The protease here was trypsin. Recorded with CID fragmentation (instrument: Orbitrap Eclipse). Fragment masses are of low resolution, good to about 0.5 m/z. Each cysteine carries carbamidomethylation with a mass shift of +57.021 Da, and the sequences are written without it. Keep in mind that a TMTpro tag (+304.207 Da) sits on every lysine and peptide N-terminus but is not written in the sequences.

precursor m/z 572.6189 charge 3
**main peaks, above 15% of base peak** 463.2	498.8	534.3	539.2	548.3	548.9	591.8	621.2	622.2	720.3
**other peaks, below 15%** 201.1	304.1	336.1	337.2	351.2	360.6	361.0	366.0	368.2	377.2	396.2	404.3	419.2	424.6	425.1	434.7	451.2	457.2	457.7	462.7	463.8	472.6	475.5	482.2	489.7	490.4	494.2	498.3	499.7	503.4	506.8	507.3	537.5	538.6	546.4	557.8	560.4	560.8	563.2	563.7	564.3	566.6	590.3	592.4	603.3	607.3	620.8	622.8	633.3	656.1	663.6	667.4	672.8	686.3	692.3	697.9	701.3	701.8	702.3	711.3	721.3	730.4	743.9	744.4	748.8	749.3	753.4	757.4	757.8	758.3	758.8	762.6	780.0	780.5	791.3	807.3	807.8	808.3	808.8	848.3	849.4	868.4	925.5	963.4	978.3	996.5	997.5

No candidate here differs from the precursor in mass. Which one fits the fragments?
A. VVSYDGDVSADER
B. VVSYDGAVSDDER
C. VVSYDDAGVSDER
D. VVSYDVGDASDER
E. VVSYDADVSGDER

Option: B; peptide: VVSYDGAVSDDER.

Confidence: confident
Labelled peaks: 304.1 y2 | 534.3 y4 | 621.2 y5 | 720.3 y6 | 791.3 y7 | 963.4 y9 | 482.2 y9^2 | 563.7 y10^2 | 404.3 b1 | 503.4 b2 | 590.3 b3 | 753.4 b4 | 925.5 b6 | 463.2 b6^2 | 996.5 b7 | 498.8 b7^2 | 548.3 b8^2 | 591.8 b9^2 | 603.3 y5-H2O | 539.2 b8-H2O^2 | 622.2 y5 isotope | 721.3 y6 isotope | 997.5 b7 isotope